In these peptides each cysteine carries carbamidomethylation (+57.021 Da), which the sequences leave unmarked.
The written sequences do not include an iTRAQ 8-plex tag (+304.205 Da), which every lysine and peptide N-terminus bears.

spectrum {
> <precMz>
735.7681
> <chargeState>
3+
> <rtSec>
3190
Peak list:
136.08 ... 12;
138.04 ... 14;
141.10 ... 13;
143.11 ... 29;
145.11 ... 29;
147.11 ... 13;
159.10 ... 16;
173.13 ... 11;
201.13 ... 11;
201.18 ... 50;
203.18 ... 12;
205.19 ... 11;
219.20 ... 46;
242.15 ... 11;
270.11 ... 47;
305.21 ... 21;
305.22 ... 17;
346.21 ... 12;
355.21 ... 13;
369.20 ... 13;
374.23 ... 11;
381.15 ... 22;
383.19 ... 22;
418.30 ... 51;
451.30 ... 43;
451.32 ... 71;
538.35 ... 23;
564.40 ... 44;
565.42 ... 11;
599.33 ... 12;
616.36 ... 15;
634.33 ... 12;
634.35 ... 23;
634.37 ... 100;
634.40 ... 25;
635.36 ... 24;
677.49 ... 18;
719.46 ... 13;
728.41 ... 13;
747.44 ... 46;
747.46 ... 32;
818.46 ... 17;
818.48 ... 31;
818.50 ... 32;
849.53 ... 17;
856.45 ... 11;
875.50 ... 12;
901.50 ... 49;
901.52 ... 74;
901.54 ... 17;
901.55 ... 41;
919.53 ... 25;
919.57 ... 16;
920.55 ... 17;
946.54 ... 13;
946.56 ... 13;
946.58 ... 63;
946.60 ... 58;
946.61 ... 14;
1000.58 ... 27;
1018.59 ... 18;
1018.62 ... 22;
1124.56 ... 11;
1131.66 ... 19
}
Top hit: ITDIATVLQPGDILK
Match confidence: 99%
Modifications: only the fixed ones; Formula: C86[13C]14H173N23[15N]2O29; Error: -18.9 ppm; Share of listed intensity explained: 41%; Taxon: Arachis hypogaea; Order not shown by the fragments: T2-D3, L8-Q9, G11-D12
Fragment assignments:
634.37	b3+
901.52	b6-H2O+
451.32	y1+
946.58	y6+
418.30	b1+
270.11	internal PGD
564.40	y2+
747.46	b4+
818.50	b5+
1000.58	b7-H2O+
919.53	b6+
1018.62	b7+
383.19	internal PGDI
677.49	y3+
849.53	y5+
616.36	b3-H2O+
719.46	a4+

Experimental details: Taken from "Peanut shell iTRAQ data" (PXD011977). The sample material stems from Arachis hypogaea. The sample: run type: fraction series; material: shell; extract: high-pH reversed-phase peptide fraction; itraq channels: mixed treatment conditions. The sample was digested using trypsin. The instrument used was TripleTOF 5600.